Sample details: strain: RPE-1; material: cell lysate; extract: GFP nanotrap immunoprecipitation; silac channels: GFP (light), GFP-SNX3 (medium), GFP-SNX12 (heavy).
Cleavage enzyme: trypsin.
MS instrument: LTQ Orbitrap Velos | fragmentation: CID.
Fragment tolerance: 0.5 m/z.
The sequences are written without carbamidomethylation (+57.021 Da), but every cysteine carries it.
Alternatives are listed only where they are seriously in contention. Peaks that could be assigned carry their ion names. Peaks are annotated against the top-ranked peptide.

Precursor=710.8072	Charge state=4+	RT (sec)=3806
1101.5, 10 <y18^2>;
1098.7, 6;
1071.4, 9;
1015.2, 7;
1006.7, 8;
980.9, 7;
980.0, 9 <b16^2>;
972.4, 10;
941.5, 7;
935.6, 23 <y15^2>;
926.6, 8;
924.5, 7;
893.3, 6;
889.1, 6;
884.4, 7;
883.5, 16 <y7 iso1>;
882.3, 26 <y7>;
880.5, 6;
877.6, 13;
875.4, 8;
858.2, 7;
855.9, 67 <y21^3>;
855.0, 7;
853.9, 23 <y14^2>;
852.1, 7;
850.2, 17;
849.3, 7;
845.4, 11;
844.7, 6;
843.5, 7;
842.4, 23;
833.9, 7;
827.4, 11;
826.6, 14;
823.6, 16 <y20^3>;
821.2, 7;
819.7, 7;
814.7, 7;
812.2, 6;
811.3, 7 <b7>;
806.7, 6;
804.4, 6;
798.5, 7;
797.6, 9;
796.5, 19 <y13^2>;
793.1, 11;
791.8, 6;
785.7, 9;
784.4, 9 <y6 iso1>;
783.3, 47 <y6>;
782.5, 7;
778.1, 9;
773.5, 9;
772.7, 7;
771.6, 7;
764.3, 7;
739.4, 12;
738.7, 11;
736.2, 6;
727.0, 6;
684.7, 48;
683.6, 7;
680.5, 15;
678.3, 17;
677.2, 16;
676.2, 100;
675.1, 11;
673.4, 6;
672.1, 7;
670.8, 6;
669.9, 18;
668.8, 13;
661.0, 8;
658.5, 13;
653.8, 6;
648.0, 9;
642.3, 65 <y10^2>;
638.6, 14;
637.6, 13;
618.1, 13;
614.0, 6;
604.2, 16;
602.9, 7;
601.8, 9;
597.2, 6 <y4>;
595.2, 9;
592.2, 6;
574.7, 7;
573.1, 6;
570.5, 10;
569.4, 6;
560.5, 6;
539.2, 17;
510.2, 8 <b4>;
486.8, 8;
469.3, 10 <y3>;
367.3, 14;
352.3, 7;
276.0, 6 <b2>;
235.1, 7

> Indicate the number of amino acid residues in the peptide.
Residue count: 23.

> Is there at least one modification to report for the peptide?
Yes, a heavy SILAC label on K13 and a heavy SILAC label on K23.

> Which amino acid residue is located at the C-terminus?
K (lysine).

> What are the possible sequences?
CDPHEATCYDDGK[Label:13C(6)15N(2)]TYHVGEQWQK[Label:13C(6)15N(2)] [near certain]

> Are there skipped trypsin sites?
No site was missed.